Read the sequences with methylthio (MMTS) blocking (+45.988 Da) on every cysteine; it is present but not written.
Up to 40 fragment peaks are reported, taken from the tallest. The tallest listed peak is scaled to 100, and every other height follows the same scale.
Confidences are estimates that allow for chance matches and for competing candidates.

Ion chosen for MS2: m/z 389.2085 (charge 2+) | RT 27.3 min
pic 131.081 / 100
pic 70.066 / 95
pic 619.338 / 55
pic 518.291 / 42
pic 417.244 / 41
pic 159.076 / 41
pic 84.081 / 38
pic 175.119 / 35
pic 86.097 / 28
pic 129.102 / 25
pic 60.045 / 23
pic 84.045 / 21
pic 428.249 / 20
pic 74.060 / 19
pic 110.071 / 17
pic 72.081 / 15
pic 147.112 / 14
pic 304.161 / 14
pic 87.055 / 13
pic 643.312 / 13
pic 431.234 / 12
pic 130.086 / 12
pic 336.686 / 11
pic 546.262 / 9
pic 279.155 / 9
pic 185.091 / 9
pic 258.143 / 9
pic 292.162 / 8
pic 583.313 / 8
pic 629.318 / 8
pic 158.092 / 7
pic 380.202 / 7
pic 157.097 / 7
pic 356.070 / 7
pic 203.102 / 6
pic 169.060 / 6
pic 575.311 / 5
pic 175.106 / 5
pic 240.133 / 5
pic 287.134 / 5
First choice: SATTLER
ID confidence: 0.99
Alternative assignments: n/a
Modified residues: none
Elemental formula: C31H56N10O13
Precursor mass error: -0.5 ppm
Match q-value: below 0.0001
Protein's organism: Saccharomyces cerevisiae
What each peak is: 175.119 [y1], 304.161 [y2], 417.244 [y3], 518.291 [y4], 619.338 [y5], 159.076 [b2], 158.092 [y1-NH3], 287.134 [y2-NH3], 336.686 [y6-H2O(2+)], 60.045 [a1], 131.081 [a2], 380.202 [prec-H2O(2+)], 175.106 [int TT-CO], 185.091 [int TT-H2O], 203.102 [int TT], 74.060 [T immonium], 84.045 [E-H2O immonium], 86.097 [L/I immonium]

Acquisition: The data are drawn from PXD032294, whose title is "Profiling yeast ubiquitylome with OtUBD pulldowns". Sample: Saccharomyces cerevisiae. Experimental condition: material: whole cell lysate, affinity pulldown eluate; medium: YPD; time: mid-exponential phase. For digestion, trypsin was used. Instrument used: Q Exactive.